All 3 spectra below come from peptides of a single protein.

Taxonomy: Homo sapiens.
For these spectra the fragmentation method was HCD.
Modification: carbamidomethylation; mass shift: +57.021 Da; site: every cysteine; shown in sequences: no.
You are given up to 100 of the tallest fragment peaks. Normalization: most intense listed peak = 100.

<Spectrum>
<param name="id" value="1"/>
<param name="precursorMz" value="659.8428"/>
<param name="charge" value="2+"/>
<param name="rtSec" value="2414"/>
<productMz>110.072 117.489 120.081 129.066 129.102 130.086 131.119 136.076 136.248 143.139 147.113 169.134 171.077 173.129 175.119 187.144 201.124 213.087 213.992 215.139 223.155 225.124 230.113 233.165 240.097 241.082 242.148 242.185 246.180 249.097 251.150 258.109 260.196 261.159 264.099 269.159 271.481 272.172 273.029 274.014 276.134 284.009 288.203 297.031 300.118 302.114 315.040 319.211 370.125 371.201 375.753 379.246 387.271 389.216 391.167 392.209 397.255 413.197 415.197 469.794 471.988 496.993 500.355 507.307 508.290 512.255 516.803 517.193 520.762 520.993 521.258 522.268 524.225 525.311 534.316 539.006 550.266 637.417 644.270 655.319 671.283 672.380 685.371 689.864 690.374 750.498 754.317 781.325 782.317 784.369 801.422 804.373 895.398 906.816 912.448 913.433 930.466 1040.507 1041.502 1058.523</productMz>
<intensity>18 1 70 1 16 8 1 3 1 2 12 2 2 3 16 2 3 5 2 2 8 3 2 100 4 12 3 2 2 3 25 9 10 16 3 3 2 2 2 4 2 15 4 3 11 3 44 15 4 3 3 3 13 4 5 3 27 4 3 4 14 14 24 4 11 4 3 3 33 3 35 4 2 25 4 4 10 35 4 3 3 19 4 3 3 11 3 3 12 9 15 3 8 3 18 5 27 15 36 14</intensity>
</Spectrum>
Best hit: FIQEEFQHLK (prob. 0.99)
Annotated peaks: 147.11 = y1, 260.20 = y2, 397.26 = y3, 525.31 = y4, 672.38 = y5, 801.42 = y6, 930.47 = y7, 1058.52 = y8, 261.16 = b2, 389.22 = b3, 129.10 = y1-H2O, 130.09 = y1-NH3, 242.19 = y2-H2O, 379.25 = y3-H2O, 508.29 = y4-NH3, 392.21 = y6-H2O++, 912.45 = y7-H2O, 913.43 = y7-NH3, 1040.51 = y8-H2O, 1041.50 = y8-NH3, 520.76 = y8-H2O++, 521.26 = y8-NH3++, 233.17 = a2, 223.16 = int(HL-CO), 230.11 = int(QE-CO), 240.10 = int(QE-H2O), 242.15 = int(IQ), 251.15 = int(HL), 258.11 = int(QE), 276.13 = int(FQ), 110.07 = imm H, 120.08 = imm F

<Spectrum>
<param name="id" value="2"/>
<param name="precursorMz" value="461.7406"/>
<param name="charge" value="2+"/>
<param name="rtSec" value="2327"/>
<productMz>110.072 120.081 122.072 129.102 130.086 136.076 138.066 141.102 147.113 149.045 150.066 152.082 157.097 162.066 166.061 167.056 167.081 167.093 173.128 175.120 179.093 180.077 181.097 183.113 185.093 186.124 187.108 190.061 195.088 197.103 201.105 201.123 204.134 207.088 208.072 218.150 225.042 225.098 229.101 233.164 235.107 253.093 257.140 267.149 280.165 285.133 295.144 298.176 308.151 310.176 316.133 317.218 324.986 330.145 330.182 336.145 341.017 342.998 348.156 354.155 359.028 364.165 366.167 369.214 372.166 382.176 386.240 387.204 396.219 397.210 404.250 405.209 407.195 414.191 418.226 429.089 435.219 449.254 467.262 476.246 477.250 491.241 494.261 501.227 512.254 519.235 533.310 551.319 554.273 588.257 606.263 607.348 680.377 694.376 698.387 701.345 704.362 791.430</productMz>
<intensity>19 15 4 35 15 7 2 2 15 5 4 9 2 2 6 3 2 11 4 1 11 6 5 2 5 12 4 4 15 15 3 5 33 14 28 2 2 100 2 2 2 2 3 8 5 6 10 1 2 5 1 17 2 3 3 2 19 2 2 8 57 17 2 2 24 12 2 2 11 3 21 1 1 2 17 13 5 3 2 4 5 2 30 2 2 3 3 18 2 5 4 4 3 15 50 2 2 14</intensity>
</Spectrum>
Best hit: SHFFSLGK (prob. 0.99)
Annotated peaks: 147.11 = y1, 204.13 = y2, 317.22 = y3, 404.25 = y4, 551.32 = y5, 698.39 = y6, 418.23 = y7++, 225.10 = b2, 372.17 = b3, 519.24 = b4, 606.26 = b5, 129.10 = y1-H2O, 130.09 = y1-NH3, 186.12 = y2-H2O, 187.11 = y2-NH3, 386.24 = y4-H2O, 533.31 = y5-H2O, 680.38 = y6-H2O, 207.09 = b2-H2O, 354.16 = b3-H2O, 501.23 = b4-H2O, 588.26 = b5-H2O, 701.35 = b6-H2O, 197.10 = a2, 491.24 = a4, 173.13 = int(SL-CO), 183.11 = int(SL-H2O), 201.12 = int(SL), 235.11 = int(FS), 257.14 = int(HF-CO), 267.15 = int(FF-CO), 285.13 = int(HF), 295.14 = int(FF), 364.17 = int(FFS-H2O), 382.18 = int(FFS), 110.07 = imm H, 120.08 = imm F

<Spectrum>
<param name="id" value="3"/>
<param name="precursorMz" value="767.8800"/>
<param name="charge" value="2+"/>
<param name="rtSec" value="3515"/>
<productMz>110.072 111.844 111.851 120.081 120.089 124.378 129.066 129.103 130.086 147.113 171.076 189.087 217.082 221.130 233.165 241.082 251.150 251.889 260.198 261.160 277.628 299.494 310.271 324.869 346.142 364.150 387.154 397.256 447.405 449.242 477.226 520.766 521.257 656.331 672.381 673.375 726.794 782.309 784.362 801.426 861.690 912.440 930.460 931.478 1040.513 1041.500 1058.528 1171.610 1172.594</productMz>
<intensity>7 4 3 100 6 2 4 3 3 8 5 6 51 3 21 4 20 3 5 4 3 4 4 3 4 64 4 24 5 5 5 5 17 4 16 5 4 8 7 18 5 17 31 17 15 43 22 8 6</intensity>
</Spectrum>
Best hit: TDFIQEEFQHLK (prob. 0.99)
Annotated peaks: 147.11 = y1, 260.20 = y2, 397.26 = y3, 672.38 = y5, 801.43 = y6, 930.46 = y7, 1058.53 = y8, 1171.61 = y9, 217.08 = b2, 364.15 = b3, 129.10 = y1-H2O, 130.09 = y1-NH3, 1040.51 = y8-H2O, 1041.50 = y8-NH3, 520.77 = y8-H2O++, 521.26 = y8-NH3++, 346.14 = b3-H2O, 189.09 = a2, 233.17 = int(FI-CO), 251.15 = int(HL), 261.16 = int(FI), 387.15 = int(QEE), 110.07 = imm H, 120.08 = imm F

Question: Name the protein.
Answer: Tafazzin (TAFAZZIN, Q16635).

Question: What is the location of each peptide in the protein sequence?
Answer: SHFFSLGK (110-117), TDFIQEEFQHLK (237-248), FIQEEFQHLK (239-248).

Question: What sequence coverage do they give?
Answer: Coverage = 20/262 residues = 8%.